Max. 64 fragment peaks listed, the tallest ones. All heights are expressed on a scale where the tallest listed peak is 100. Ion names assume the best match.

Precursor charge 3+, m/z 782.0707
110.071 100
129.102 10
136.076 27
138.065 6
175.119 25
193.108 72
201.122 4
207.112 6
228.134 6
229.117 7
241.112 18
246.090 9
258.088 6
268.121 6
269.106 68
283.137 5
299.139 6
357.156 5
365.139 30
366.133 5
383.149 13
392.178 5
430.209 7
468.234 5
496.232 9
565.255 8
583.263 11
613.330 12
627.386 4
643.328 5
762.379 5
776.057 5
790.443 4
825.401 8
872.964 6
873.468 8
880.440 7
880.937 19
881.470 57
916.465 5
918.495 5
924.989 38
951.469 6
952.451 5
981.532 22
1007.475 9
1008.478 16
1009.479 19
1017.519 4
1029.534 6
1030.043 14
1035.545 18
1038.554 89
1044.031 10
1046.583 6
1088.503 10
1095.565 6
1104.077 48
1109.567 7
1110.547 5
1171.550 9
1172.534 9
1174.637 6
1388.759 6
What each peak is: 175.12 y1; 881.47 y14²⁺; 924.99 y15²⁺; 981.53 y16²⁺; 1038.55 y17²⁺; 1104.08 y18²⁺; 269.11 b2; 383.15 b3; 496.23 b4; 583.26 b5; 1174.64 y9-NH3; 1388.76 y11-NH3; 872.96 y14-NH3²⁺; 1030.04 y17-NH3²⁺; 1095.57 y18-NH3²⁺; 365.14 b3-H2O; 565.26 b5-H2O; 241.11 a2; 201.12 int. LS; 228.13 int. NL; 246.09 int. MN; 258.09 int. PC(+57.02); 357.16 int. PC(+57.02)V; 110.07 H immonium; 136.08 Y immonium; 873.47 y14-NH3²⁺ isotope
Interpretation: HMNLSPC(+57.02)VTLQQQYSLLRR
Match probability: 90%
PTMs: carbamidomethylation on C7
Chemical formula: C100H166N32O29S2
Theoretical neutral mass: 2343.1940 Da
Error: -1.6 ppm
Neutral mass: 2343.190 Da
Order taken from the database: P6-R18

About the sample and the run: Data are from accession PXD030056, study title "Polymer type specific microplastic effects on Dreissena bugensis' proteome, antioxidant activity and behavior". The sample was obtained from Dreissena rostriformis bugensis. Experimental condition: material: digestive gland. The proteins had been digested by trypsin. The instrument was Q Exactive HF-X.